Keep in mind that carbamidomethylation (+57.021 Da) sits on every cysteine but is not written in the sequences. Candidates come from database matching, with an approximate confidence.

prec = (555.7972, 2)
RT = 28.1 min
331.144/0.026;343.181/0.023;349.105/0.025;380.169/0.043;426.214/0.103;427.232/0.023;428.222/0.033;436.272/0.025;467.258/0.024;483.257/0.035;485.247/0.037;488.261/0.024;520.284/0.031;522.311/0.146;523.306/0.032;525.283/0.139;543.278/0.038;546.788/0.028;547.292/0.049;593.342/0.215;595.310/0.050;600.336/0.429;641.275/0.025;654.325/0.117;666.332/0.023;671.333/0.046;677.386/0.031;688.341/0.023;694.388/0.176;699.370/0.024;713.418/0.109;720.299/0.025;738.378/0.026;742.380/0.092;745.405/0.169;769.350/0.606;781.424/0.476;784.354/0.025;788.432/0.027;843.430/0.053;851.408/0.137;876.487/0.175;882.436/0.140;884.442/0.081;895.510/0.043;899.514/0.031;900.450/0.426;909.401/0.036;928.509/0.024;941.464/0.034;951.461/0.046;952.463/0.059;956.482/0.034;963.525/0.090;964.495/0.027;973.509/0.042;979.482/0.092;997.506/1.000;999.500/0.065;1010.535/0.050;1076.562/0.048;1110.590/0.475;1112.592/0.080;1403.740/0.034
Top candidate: LPGTFGN(+0.98)YIK (90%)
Chemical formula: C53H79N11O15
Monoisotopic mass: 1109.5757 Da
Precursor error: +3.7 ppm
Share of listed intensity explained: 38%
Cleavages seen: 8 of 9
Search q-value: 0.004
Observed mass: 1109.580 Da
Residues the ladder does not order: G6-N7
Ion assignments:
ion	m/z
y5	595.310
y6	742.380
y7	843.430
y8	900.450
y9	997.506
b7	688.341
b8	851.408
b9	964.495
y4-H2O	520.284
y8-H2O	882.436
y9-H2O	979.482
p-H2O^2+	546.788
p-NH3^2+	547.292
p	1110.590

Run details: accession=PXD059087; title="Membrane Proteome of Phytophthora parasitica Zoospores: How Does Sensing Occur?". The sample derives from Phytophthora nicotianae. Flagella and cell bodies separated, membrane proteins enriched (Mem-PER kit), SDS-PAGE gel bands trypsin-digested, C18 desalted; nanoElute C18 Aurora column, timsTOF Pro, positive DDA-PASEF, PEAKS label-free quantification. Recorded for this sample: material: zoospore flagella membrane fraction; time: zoospore stage; medium: V8 liquid medium, then 2% water agar for 7 days, zoospores released in water; extract: membrane-enriched (Mem-PER), SDS-PAGE gel band in-gel tryptic digest. Peptides were produced with trypsin as the protease. For these measurements the instrument was timsTOF Pro.